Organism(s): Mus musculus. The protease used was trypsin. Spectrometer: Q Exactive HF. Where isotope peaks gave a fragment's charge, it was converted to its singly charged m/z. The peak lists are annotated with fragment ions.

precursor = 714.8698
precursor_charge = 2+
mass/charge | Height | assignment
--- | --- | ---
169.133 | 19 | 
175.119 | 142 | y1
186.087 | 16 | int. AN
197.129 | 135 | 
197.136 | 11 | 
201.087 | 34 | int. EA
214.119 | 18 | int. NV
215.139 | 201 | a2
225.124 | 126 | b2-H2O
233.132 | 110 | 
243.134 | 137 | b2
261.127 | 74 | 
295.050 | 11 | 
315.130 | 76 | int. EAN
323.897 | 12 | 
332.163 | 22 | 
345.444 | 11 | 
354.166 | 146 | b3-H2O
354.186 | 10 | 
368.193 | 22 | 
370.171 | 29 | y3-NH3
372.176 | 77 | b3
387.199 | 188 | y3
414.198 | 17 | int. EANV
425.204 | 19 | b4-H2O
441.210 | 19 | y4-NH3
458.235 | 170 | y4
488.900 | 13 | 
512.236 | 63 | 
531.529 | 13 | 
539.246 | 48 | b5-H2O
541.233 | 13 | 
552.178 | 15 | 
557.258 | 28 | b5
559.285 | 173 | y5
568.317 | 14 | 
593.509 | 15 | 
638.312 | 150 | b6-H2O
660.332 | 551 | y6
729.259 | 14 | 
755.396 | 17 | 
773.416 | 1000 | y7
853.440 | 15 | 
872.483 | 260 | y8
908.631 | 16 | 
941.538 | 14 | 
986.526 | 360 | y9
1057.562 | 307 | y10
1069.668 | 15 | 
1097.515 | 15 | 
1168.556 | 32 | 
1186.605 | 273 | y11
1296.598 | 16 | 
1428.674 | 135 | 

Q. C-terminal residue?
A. Arginine, symbol R.

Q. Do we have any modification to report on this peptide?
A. No, none to report.

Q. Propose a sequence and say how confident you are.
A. ELEANVLTTAPDR
Confidence: high
Not ruled out: none in contention

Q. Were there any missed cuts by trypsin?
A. Missed sites: 0.